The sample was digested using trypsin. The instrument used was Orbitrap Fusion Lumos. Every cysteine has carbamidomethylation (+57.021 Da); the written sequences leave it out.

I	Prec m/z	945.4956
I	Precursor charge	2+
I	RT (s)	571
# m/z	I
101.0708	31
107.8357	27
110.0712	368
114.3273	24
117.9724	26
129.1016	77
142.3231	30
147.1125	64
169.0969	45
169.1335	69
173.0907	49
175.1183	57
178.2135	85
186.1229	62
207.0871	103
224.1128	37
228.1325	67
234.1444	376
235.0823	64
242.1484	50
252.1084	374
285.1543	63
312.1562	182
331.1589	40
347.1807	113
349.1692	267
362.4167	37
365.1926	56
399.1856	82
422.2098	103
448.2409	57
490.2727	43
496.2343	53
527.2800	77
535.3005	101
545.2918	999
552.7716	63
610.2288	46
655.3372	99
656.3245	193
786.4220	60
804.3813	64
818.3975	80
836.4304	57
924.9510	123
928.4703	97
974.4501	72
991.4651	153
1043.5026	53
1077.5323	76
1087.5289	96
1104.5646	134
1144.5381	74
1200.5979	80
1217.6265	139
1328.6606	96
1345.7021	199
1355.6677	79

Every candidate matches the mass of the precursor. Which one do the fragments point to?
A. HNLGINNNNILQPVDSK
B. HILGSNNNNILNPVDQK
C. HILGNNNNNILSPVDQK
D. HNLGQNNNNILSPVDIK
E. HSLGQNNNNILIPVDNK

A, which is HNLGINNNNILQPVDSK.

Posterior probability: 0.99
Peak annotations:
mz,ion
101.0708,Q immonium
110.0712,H immonium
129.1016,y1-H2O
147.1125,y1
224.1128,a2
228.1325,int(NL)
234.1444,y2
235.0823,b2-NH3
242.1484,int(LQ)
252.1084,b2
285.1543,int(NLG)
312.1562,int(PVD)
331.1589,y3-H2O
347.1807,b3-H2O
349.1692,y3
365.1926,b3
399.1856,int(PVDS)
422.2098,b4
448.2409,y4
496.2343,b9^2
527.2800,y5-H2O
535.3005,b5
545.2918,y5
552.7716,b10^2
655.3372,y6-H2O
656.3245,y6-NH3
786.4220,y7
974.4501,b9-NH3
991.4651,b9
1087.5289,b10-NH3
1104.5646,b10
1200.5979,b11-NH3
1217.6265,b11
1328.6606,b12-NH3
1345.7021,b12
1355.6677,y12